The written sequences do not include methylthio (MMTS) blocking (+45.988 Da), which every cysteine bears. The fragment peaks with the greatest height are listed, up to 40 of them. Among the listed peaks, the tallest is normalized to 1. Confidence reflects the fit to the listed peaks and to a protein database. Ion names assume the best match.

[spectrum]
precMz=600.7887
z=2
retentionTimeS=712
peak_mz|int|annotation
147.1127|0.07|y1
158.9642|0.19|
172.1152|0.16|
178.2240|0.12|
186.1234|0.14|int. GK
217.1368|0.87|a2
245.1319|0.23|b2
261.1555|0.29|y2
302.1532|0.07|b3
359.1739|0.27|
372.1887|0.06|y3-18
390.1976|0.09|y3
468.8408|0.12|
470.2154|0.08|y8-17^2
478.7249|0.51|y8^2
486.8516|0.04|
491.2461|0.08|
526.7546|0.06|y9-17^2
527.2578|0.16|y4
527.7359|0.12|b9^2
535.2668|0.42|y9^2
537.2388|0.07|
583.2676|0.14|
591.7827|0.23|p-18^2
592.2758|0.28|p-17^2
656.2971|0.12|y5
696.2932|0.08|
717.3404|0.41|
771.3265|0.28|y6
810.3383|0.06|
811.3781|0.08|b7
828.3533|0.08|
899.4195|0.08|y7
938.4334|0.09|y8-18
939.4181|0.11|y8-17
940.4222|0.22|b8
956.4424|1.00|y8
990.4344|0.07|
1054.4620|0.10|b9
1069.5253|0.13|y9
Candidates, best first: {"MLGKDEHENK": "very strong"}
Modified residues: none
Theoretical neutral mass: 1199.5605 Da
Share of listed intensity explained: 76%
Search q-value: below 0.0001
Protein: Nucleolar protein 14 (Nop14, Q8R3N1)
Location: 295-304
Taxon: Mus musculus
Measured neutral mass: 1199.563 Da
Order not fixed by the main ion series: none

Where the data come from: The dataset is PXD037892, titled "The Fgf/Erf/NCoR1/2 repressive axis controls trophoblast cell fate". The sample is from Mus musculus. Conditions of this sample: strain: TSGFP trophoblast stem cell line; material: trophoblast stem cells; genotype: Tbl1x-3xFlag overexpression; treatment: PD0325901; dose: 3 µM; extract: anti-FLAG co-immunoprecipitation of nuclear extract, on-bead digest; method: Orbitrap Fusion Lumos. Protein cleavage by trypsin. Fragment ions were generated by HCD.